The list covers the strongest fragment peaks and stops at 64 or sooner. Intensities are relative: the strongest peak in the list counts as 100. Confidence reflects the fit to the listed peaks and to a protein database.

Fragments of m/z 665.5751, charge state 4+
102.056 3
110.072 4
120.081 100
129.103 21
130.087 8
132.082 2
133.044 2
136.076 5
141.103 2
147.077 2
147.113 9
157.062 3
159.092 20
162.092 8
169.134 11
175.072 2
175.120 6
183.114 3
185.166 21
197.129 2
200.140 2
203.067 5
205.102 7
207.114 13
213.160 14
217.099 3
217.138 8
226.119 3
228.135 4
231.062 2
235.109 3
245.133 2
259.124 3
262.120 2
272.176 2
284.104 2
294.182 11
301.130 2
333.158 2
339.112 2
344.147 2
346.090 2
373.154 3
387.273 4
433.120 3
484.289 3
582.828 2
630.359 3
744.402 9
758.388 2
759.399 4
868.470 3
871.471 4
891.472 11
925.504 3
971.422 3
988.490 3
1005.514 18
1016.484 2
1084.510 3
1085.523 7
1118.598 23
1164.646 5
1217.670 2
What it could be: {"FSSDDDWINKGTEPAKENFAIFK": 0.60, "other": 0.40}
Measured neutral mass: 2658.271 Da
Fragment matches:
102.056 3 "imm. E"
110.072 4 "?"
120.081 100 "imm. F"
129.103 21 "y1-18"
130.087 8 "y1-17"
132.082 2 "?"
133.044 2 "?"
136.076 5 "?"
141.103 2 "?"
147.077 2 "?"
147.113 9 "y1"
157.062 3 "?"
159.092 20 "imm. W"
162.092 8 "?"
169.134 11 "?"
175.072 2 "?"
175.120 6 "?"
183.114 3 "?"
185.166 21 "?"
197.129 2 "?"
200.140 2 "?"
203.067 5 "?"
205.102 7 "?"
207.114 13 "a2"
213.160 14 "?"
217.099 3 "b2-18"
217.138 8 "?"
226.119 3 "?"
228.135 4 "?"
231.062 2 "?"
235.109 3 "b2"
245.133 2 "?"
259.124 3 "?"
262.120 2 "?"
272.176 2 "?"
284.104 2 "?"
294.182 11 "y2"
301.130 2 "?"
333.158 2 "int NFA"
339.112 2 "?"
344.147 2 "?"
346.090 2 "int DDD"
373.154 3 "?"
387.273 4 "?"
433.120 3 "int SDDD"
484.289 3 "?"
582.828 2 "y10^2+"
630.359 3 "?"
744.402 9 "?"
758.388 2 "?"
759.399 4 "?"
868.470 3 "y7"
871.471 4 "?"
891.472 11 "?"
925.504 3 "?"
971.422 3 "?"
988.490 3 "?"
1005.514 18 "?"
1016.484 2 "?"
1084.510 3 "?"
1085.523 7 "?"
1118.598 23 "?"
1164.646 5 "y10"
1217.670 2 "?"
Looks chimeric with: IVLNFNQDIVR [z=2] - y1 175.120, b2 213.160, y3 387.273, y5 630.359, y6 744.402, y7 891.472, y8 1005.514, y9 1118.598, y10 1217.670

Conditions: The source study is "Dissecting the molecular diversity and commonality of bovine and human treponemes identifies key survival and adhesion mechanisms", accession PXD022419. Conditions of this sample: material: cell pellet. Proteolysis was carried out with trypsin. Which instrument? Q Exactive.